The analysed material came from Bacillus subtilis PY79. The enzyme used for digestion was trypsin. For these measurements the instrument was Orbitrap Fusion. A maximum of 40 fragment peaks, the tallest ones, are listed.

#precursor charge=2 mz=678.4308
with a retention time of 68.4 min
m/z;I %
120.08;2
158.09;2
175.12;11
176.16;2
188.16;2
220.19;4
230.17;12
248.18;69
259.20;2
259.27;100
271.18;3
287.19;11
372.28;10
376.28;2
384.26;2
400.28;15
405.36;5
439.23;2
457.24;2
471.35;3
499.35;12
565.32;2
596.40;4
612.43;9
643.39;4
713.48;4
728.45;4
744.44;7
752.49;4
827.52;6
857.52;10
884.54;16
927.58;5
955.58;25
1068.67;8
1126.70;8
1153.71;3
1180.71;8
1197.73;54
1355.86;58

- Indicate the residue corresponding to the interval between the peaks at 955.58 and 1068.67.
  Spacing 113.09 -> leucine or isoleucine (L/I), residue mass 113.08.

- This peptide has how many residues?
  The peptide is 12 residues long.

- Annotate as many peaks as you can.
  175.12 → y1 +R
643.39 → y7
744.44 → y8 +T
857.52 → y9 +L
287.19 → b1 +(+229.16)-G
400.28 → b2 +I
499.35 → b3 +V
612.43 → b4 +L
713.48 → b5 +T
827.52 → b7 +GG
884.54 → b8 +G
955.58 → b9 +A
1068.67 → b10 +L
158.09 → y1-NH3
271.18 → y2-NH3
384.26 → y3-NH3
752.49 → b6-H2O
259.20 → a1
372.28 → a2
471.35 → a3
927.58 → a9
1355.86 → precursor
230.17 → cleaved tag

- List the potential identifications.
  (+229.16)-GIVLTGGGALLR (0.99)

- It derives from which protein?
  Cell shape-determining protein MreB (mreB, Q01465), residues 283 to 294.

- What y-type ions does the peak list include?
  y1, y7, y8 and y9.